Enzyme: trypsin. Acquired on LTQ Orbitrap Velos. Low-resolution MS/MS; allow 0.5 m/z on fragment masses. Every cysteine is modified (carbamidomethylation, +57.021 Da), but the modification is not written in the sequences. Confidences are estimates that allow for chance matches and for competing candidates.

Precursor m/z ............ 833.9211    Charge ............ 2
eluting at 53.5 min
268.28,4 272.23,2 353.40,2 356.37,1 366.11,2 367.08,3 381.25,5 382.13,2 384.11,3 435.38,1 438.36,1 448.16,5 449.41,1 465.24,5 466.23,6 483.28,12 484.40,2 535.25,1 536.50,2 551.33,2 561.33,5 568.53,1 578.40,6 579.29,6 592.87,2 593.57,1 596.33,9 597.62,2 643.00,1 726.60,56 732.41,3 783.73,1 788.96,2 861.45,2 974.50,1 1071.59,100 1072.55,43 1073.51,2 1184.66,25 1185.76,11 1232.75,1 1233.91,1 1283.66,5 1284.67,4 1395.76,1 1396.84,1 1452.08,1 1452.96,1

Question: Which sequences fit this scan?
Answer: TNPAVIPIECHYPR (prob. 99%)

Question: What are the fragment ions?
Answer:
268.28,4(?) 272.23,2(y2) 353.40,2(?) 356.37,1(?) 366.11,2(?) 367.08,3(b4-NH3) 381.25,5(?) 382.13,2(?) 384.11,3(b4) 435.38,1(y3) 438.36,1(?) 448.16,5(?) 449.41,1(?) 465.24,5(b5-H2O) 466.23,6(b5-NH3) 483.28,12(b5) 484.40,2(b5 isotope) 535.25,1(?) 536.50,2(y8^2+) 551.33,2(?) 561.33,5(?) 568.53,1(?) 578.40,6(b6-H2O) 579.29,6(b6-NH3) 592.87,2(y9^2+) 593.57,1(?) 596.33,9(b6) 597.62,2(?) 643.00,1(?) 726.60,56(y12^2+) 732.41,3(y5) 783.73,1(?) 788.96,2(?) 861.45,2(y6) 974.50,1(?) 1071.59,100(y8) 1072.55,43(y8 isotope) 1073.51,2(?) 1184.66,25(y9) 1185.76,11(y9 isotope) 1232.75,1(b11) 1233.91,1(b11 isotope) 1283.66,5(y10) 1284.67,4(y10 isotope) 1395.76,1(b12) 1396.84,1(b12 isotope) 1452.08,1(?) 1452.96,1(?)